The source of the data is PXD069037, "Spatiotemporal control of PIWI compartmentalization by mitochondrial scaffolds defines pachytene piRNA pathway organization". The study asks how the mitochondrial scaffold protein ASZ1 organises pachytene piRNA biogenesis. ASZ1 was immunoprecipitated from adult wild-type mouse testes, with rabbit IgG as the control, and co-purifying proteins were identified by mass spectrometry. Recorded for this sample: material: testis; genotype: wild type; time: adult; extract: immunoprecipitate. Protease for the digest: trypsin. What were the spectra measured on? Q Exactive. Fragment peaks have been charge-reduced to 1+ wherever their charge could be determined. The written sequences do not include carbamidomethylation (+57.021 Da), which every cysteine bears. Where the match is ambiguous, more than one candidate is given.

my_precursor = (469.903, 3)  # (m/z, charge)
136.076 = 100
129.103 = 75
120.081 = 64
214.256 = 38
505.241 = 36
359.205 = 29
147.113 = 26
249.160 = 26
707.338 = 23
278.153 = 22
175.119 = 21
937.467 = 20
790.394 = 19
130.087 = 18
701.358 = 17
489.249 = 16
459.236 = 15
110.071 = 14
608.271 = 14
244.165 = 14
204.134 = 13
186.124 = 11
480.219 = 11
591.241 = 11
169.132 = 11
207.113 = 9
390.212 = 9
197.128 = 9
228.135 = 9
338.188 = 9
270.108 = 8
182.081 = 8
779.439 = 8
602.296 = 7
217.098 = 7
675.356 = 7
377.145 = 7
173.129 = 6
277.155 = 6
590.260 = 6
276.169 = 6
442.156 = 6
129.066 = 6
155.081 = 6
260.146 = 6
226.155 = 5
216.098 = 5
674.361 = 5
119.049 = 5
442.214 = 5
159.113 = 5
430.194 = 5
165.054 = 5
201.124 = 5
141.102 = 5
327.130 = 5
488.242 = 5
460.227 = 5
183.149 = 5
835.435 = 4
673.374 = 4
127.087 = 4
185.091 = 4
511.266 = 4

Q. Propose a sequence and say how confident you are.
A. KFNDPVVQSDMK
Match confidence: very strong
Alternative assignments: -

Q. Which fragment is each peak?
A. {"y1": 147.113, "y2": 278.153, "y4": 480.219, "y5": 608.271, "y6": 707.338, "b2": 276.169, "b3": 390.212, "b4": 505.241, "b5": 602.296, "b6": 701.358, "y1-H2O": 129.103, "y1-NH3": 130.087, "y5-H2O": 590.260, "y5-NH3": 591.241, "int NDP": 327.130, "int FND": 377.145, "int VQSD": 430.194, "imm(F)": 120.081}

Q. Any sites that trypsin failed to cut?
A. 1, located after K1.

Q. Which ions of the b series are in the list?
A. b2, b3, b4, b5 and b6.